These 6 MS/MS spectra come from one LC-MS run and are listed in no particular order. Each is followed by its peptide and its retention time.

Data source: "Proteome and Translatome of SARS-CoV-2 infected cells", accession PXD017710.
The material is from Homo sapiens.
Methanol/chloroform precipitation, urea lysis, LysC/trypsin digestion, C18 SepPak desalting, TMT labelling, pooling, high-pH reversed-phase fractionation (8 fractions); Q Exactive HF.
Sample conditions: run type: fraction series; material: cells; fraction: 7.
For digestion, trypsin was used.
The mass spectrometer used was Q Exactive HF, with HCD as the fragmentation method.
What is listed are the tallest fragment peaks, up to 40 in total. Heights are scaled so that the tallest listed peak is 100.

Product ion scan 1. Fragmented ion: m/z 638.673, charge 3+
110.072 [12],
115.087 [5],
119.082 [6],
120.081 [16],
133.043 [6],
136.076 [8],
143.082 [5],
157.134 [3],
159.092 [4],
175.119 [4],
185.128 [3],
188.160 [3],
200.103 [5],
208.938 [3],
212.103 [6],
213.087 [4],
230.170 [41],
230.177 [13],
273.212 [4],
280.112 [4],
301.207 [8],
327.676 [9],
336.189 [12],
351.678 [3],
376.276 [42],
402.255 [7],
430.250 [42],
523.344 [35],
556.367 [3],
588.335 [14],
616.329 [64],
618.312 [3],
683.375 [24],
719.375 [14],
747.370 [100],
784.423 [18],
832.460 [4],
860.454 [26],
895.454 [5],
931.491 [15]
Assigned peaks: 115.087 int(AA-CO); 120.081 immonium F; 133.043 immonium C(cam); 143.082 int(AA); 157.134 int(IA-CO); 159.092 immonium W; 185.128 int(IA); 200.103 int(AQ); 230.170 tag ion; 273.212 a1; 301.207 b1; 376.276 y1; 402.255 a2; 430.250 b2; 523.344 y2; 588.335 a3; 616.329 b3; 683.375 y3; 719.375 a4; 747.370 b4; 784.423 y4; 832.460 a5; 860.454 b5; 895.454 y5-NH3; 931.491 b6
Proposed peptide: (tmt)-AEWMIAAQTC(cam)FK(tmt)
P(correct): 0.99
Elution time: 107.9 minutes

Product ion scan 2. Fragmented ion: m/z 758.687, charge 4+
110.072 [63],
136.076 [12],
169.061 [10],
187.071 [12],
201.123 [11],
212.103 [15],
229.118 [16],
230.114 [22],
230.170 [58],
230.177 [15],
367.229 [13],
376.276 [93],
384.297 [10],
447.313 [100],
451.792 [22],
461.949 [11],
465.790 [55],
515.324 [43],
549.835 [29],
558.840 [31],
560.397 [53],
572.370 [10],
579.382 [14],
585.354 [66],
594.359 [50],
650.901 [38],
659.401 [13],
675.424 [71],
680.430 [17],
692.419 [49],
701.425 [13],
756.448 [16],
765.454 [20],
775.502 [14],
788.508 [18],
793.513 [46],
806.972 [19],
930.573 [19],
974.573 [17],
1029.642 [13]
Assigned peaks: 110.072 immonium H; 169.061 int(EG-H2O); 187.071 int(EG); 201.123 int(VE-CO); 212.103 int(TQ-H2O); 229.118 int(VE); 230.114 int(TQ); 230.170 tag ion; 367.229 b1; 376.276 y1; 447.313 y2; 465.790 b6²⁺; 515.324 b7²⁺; 549.835 b8-H2O²⁺; 558.840 b8²⁺; 560.397 y3; 579.382 b3; 585.354 b9-H2O²⁺; 594.359 b9²⁺; 650.901 b10²⁺; 675.424 y4; 680.430 b4; 692.419 b11-H2O²⁺; 701.425 b11²⁺; 756.448 b12-H2O²⁺; 765.454 b12²⁺; 775.502 b5-H2O; 788.508 y5; 793.513 b5; 806.972 b13-H2O²⁺; 930.573 b6; 974.573 y7; 1029.642 b7
Proposed peptide: (tmt)-HVITLHVSALTQTQAVEGEIDLAK(tmt)
P(correct): 0.99
Elution time: 100.2 minutes

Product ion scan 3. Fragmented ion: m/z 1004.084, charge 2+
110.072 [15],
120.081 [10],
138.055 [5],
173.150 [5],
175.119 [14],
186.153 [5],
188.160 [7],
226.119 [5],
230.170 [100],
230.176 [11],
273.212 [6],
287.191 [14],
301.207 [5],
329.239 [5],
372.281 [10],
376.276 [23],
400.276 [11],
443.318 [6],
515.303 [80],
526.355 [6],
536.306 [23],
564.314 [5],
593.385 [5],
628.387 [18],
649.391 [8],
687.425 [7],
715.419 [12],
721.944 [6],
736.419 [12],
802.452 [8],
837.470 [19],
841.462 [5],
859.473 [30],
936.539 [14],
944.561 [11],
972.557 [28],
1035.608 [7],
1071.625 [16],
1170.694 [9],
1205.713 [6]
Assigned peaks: 230.170 tag ion; 287.191 b1; 372.281 a2; 376.276 y1; 400.276 b2; 515.303 b3; 536.306 y2; 628.387 b4; 649.391 y3; 687.425 a5; 715.419 b5; 736.419 y4; 802.452 b6; 837.470 y5; 841.462 b7-H2O; 859.473 b7; 936.539 y6; 944.561 a8; 972.557 b8; 1035.608 y7; 1071.625 b9; 1170.694 b10; 1205.713 y9
Proposed peptide: (tmt)-GLDLSSGLVVTSLC(cam)K(tmt)
P(correct): 0.99
Elution time: 118.9 minutes

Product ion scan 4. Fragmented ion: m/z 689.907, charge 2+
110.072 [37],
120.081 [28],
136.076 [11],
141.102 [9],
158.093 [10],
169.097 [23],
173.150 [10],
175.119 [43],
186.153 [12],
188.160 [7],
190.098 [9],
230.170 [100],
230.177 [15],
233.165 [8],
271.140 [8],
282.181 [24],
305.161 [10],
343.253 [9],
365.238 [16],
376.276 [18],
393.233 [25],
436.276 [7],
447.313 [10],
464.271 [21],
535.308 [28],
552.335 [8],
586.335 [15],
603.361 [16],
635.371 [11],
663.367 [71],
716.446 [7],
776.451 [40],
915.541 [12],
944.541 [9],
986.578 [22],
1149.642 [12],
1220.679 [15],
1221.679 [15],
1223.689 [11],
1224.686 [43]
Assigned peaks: 120.081 immonium F; 136.076 immonium Y; 141.102 int(PA-CO); 158.093 y1-NH3; 169.097 int(PA); 175.119 y1; 230.170 tag ion; 271.140 int(AAQ); 282.181 int(LPA); 305.161 y2-NH3; 365.238 a1; 393.233 b1; 436.276 a2; 464.271 b2; 535.308 b3; 586.335 y5-NH3; 603.361 y5; 635.371 a4; 663.367 b4; 716.446 y6; 776.451 b5; 915.541 y8; 944.541 b7; 986.578 y9
Proposed peptide: (tmt)-YAAQLPALFR
P(correct): 0.99
Elution time: 101.1 minutes

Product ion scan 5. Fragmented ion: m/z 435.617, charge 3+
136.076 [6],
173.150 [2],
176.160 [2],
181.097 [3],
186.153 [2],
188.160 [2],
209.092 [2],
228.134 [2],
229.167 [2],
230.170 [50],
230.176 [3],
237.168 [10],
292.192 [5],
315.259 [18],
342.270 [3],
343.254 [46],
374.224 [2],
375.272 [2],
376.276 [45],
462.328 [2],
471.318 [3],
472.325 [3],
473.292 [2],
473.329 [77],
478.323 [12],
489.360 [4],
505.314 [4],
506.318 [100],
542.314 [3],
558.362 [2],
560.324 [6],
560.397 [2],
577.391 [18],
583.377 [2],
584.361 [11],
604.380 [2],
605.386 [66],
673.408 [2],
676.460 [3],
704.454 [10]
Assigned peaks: 136.076 immonium Y; 228.134 int(VQ); 230.170 tag ion; 237.168 y2²⁺; 315.259 a1; 343.254 b1; 376.276 y1; 473.329 y2; 478.323 a2; 506.318 b2; 577.391 a3; 583.377 y3-H2O; 584.361 y3-NH3; 605.386 b3; 676.460 a4; 704.454 b4
Proposed peptide: (tmt)-IYVVQPK(tmt)
P(correct): 0.99
Elution time: 64.8 minutes

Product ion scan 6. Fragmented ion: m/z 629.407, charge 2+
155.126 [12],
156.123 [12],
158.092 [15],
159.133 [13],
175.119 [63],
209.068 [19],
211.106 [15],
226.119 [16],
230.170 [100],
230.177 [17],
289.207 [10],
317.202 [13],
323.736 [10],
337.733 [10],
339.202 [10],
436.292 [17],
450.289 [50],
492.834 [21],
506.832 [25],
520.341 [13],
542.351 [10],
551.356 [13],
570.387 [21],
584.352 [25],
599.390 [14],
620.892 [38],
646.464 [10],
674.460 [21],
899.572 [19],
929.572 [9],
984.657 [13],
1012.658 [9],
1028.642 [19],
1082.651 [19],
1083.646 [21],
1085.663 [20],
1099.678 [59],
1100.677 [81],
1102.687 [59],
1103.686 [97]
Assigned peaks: 158.092 y1-NH3; 175.119 y1; 230.170 tag ion; 289.207 a1; 317.202 b1; 339.202 int(PQL); 450.289 b4²⁺; 506.832 b5²⁺; 542.351 b6²⁺; 584.352 y5; 620.892 prec-NH3²⁺; 646.464 a2; 674.460 b2; 899.572 b4; 984.657 a5; 1012.658 b5
Proposed peptide: (tmt)-SK(tmt)PQLAR
P(correct): 0.95
Elution time: 19.8 minutes